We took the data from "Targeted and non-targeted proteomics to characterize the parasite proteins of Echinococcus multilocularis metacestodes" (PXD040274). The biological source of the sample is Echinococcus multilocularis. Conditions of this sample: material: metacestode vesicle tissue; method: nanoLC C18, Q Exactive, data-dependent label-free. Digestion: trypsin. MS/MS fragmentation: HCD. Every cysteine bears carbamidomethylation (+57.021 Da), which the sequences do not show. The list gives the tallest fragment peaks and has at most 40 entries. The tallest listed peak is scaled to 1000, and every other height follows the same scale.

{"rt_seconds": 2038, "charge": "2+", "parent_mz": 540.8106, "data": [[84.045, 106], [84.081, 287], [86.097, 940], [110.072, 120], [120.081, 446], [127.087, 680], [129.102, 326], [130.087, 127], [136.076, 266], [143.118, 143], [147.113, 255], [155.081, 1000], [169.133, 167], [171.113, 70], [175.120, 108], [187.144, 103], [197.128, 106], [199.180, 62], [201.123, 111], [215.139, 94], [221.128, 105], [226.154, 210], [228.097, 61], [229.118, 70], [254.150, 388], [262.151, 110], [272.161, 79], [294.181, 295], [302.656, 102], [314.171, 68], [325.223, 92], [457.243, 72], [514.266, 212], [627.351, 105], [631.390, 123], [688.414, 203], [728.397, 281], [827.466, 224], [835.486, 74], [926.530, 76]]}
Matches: {"GPVVTLGYFK": "99%"}
Mods: none; Elemental formula: C53H81N11O13; Monoisotopic mass: 1079.6015 Da; Precursor mass error: +4.7 ppm; Share of listed intensity explained: 83%; Cleavages seen: 8 of 9; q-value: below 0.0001
Annotation: 155.08 [b2+], 86.10 [immonium L/I], 127.09 [a2+], 120.08 [immonium F], 254.15 [b3+], 129.10 [y1-H2O+], 294.18 [y2+], 84.08 [immonium K-NH3], 728.40 [y6+], 136.08 [immonium Y], 147.11 [y1+], 827.47 [y7+], 514.27 [y4+], 226.15 [a3+], 169.13 [int PV-CO], 143.12 [int LG-CO], 130.09 [y1-NH3+], 201.12 [int VT], 197.13 [int PV], 627.35 [y5+], 187.14 [int TL-CO], 215.14 [int TL], 272.16 [int TLG], 926.53 [y8+], 457.24 [y3+], 171.11 [int LG]